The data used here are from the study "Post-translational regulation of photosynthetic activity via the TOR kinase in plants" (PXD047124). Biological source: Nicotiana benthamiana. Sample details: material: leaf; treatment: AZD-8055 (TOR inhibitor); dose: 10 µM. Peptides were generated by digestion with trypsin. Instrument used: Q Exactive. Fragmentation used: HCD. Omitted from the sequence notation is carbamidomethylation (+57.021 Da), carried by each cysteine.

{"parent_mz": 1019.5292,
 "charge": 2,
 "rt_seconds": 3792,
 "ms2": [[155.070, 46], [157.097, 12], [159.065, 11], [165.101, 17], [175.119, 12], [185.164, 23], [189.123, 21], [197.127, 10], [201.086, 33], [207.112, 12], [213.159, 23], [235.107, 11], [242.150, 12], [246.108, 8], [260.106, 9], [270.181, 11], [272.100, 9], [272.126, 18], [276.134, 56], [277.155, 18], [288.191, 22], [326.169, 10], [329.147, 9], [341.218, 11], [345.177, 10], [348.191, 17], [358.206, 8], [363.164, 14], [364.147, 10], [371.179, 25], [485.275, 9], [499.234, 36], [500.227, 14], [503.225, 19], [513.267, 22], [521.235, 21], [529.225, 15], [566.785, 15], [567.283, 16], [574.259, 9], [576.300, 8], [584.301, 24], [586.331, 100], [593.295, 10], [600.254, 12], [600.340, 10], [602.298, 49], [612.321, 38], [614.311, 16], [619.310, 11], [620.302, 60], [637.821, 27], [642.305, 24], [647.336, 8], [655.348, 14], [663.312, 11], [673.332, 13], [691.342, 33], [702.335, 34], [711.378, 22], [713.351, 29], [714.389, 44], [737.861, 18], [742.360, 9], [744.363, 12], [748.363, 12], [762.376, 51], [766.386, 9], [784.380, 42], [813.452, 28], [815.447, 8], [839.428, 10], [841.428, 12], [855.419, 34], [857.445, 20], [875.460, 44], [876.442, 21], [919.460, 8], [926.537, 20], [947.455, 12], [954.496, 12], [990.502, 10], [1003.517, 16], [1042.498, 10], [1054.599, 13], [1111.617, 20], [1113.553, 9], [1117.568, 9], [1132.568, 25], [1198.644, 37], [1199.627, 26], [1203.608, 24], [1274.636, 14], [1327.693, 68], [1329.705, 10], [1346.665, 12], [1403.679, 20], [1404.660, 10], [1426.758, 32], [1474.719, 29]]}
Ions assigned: y2 +GL at 189.123; y3 +V at 288.191; b2 +FQ at 276.134; b3 +S at 363.164; b5 +SA at 521.235; b6 +V at 620.302; b7 +A at 691.342; b8 +A at 762.376; b9 +L at 875.460; b10 +Q at 1003.517; b11 +E at 1132.568; b12 +A at 1203.608; b13 +A at 1274.636; b14 +E at 1403.679; b15 +A at 1474.719; y3-H2O at 270.181; y13-H2O at 1329.705; b5-H2O at 503.225; b6-H2O at 602.298; b7-H2O at 673.332; b8-H2O at 744.363; b9-H2O at 857.445; int(AVA) at 242.150; int(SSA) at 246.108; int(EAA) at 272.126; int(QEA) at 329.147; int(SSAV) at 345.177; int(AYL) at 348.191; int(EAY) at 364.147
Call: FQSSAVAALQEAAEAYLVGL (high)
Mods: none; Chemical formula: C92H144N22O30; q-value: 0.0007; Neutral mass: 2037.044 Da; Termini: one end was not made by the enzyme; Residues the ladder does not order: F1-Q2, S4-A5, Y16-L17, G19-L20